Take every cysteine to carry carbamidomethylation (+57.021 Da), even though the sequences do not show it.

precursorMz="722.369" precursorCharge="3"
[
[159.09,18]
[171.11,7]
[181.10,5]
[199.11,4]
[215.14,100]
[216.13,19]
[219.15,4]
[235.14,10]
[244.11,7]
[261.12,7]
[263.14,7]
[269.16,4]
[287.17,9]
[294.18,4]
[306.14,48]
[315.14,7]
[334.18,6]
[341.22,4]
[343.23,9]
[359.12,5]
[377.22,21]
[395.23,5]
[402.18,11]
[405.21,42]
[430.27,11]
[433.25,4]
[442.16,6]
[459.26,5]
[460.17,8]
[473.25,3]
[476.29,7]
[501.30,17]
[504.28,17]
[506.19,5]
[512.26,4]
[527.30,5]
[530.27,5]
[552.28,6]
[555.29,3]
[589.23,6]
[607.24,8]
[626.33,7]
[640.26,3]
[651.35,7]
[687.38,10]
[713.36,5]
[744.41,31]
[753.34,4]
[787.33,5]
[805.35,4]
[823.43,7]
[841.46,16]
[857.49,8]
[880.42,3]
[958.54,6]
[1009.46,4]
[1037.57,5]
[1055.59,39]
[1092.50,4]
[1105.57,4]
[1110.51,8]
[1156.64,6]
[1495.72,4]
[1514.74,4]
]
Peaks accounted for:
159.09	imm(W)
171.11	internal-LG
181.10	internal-TP-H2O
199.11	internal-TP
215.14	y2
216.13	internal-SK
235.14	internal-YV-CO
244.11	internal-GW
263.14	internal-YV
269.16	internal-ASK-H2O
287.17	internal-ASK
306.14	b3
315.14	internal-GWA
334.18	internal-AYV
343.23	y3
359.12	internal-N(+0.98)GGE
377.22	a4
402.18	internal-GWAS
405.21	b4
430.27	y4
433.25	internal-AYVV
473.25	internal-WASK
476.29	a5
501.30	y5
504.28	b5
555.29	internal-PTLGW
626.33	internal-PTLGWA
651.35	b6
687.38	y6
744.41	y7
857.49	y8
880.42	b9
958.54	y9
1009.46	b10
1037.57	y10-H2O
1055.59	y10
1092.50	b11-H2O
1110.51	b11
1156.64	y11
1514.74	y15
Possible identities: {"AAYVVFN(+0.98)GGETPTLGWASKPV": "good, 95%"}
Modifications: deamidation on N7
Chemical formula: C101H149N23O30
Intensity explained: 80%
Bonds covered: 15 of 20
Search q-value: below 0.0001
Order taken from the database: A1-Y3, N7-G9, P20-V21

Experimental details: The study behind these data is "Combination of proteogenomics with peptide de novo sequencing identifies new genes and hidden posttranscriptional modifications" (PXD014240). organism=Sordaria macrospora. Experimental condition: strain: R19027 (wild type); genotype: wild type; genome: PRJNA391581; material: mycelium; time: 7 days; medium: BMM liquid medium; method: trypsin digestion, pH 8. The proteins were cleaved with trypsin.